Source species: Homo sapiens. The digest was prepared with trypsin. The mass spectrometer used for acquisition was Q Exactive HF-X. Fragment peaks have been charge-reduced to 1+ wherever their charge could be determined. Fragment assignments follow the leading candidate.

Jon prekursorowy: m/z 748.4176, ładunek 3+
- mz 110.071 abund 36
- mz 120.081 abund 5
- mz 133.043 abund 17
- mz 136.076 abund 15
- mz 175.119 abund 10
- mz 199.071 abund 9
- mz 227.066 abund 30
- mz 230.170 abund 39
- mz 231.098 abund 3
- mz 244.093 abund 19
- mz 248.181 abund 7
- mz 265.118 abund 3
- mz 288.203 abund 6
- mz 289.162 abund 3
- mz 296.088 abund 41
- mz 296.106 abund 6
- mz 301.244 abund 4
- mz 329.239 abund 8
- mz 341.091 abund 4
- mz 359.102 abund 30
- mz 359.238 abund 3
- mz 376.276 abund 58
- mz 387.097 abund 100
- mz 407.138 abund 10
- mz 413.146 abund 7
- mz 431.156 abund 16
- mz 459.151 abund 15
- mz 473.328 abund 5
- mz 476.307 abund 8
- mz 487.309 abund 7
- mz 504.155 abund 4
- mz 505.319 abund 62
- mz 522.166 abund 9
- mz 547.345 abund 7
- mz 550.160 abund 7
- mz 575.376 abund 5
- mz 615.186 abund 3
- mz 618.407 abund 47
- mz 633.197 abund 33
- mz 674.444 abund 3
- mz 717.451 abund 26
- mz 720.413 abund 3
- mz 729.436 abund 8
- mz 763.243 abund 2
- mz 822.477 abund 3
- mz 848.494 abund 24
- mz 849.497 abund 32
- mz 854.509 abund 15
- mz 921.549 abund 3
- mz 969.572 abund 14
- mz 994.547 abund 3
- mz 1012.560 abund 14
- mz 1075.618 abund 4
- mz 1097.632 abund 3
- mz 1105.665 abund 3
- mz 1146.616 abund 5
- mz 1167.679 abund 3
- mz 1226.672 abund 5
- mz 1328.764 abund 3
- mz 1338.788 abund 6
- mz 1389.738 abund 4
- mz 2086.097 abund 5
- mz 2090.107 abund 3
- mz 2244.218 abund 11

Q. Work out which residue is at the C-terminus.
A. Arginine, i.e. R.

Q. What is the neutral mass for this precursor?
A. 2242.231 Da; that is (m/z − 1.00728) times 3.

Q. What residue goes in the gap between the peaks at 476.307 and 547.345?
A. The gap comes to 71.038. The residue that fits is alanine (A), residue mass 71.037.

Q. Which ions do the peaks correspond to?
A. immonium H = 110.071 | immonium F = 120.081 | immonium Y = 136.076 | y1+ = 175.119 | intact tag = 230.170 | y2+ = 288.203 | b2+ = 476.307 | b3+ = 547.345 | b5+ = 717.451 | b6+ = 854.509 | y8+ = 969.572 | y9+ = 1097.632 | b8+ = 1146.616 | y10+ = 1226.672 | y11+ = 1389.738

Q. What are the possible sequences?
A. [+229.1629]-FVAAVHYEQPTIQIELR (confidence 98%)

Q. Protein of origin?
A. Tumor-associated calcium signal transducer 2 (TACSTD2, P09758), residues 190 to 206.

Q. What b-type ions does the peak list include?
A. b2, b3, b5, b6 and b8.